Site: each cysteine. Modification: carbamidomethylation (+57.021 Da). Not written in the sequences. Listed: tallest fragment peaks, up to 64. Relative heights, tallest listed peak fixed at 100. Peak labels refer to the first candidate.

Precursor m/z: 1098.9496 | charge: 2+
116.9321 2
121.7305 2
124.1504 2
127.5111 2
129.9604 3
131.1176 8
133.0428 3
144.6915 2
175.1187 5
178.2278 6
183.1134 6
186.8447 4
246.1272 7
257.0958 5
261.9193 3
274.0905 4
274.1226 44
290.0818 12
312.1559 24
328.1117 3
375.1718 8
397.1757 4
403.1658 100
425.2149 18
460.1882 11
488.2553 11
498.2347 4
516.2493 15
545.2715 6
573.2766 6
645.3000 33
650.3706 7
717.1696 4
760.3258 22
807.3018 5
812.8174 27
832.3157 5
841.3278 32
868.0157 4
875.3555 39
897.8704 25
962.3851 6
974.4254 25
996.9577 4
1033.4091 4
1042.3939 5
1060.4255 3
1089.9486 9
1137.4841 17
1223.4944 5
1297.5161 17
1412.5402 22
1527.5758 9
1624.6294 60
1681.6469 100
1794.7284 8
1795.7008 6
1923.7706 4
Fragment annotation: b3 at 403.1658 | y14 at 1681.6469 | y13 at 1624.6294 | b2 at 274.1226 | y7 at 875.3555 | y5 at 645.3000 | y14++ at 841.3278 | y13++ at 812.8174 | y15++ at 897.8704 | y8 at 974.4254 | y6 at 760.3258 | y11 at 1412.5402 | y3 at 425.2149 | y9 at 1137.4841 | y10 at 1297.5161 | b4 at 516.2493 | CE internal at 290.0818 | a4 at 488.2553 | CEIG internal at 460.1882 | y12 at 1527.5758 | prec-H2O++ at 1089.9486 | y15 at 1794.7284 | a3 at 375.1718 | a2 at 246.1272 | y16++ at 962.3851 | b5 at 573.2766 | y17++ at 1042.3939 | y1 at 175.1187 | y14-H2O++ at 832.3157 | y16 at 1923.7706 | y17-H2O++ at 1033.4091 | b4-H2O at 498.2347 | PDD internal at 328.1117 | immonium C(cam) at 133.0428
Candidates, best first:
* LCEIGPDDCYVDDGYSYR (0.99)
Error: +3.2 ppm
Share of listed intensity explained: 86%
Backbone bonds with an ion: 15 of 17
Measured neutral mass: 2195.885 Da

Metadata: Proteolysis: trypsin. Which instrument and fragmentation? Orbitrap Fusion Lumos and HCD.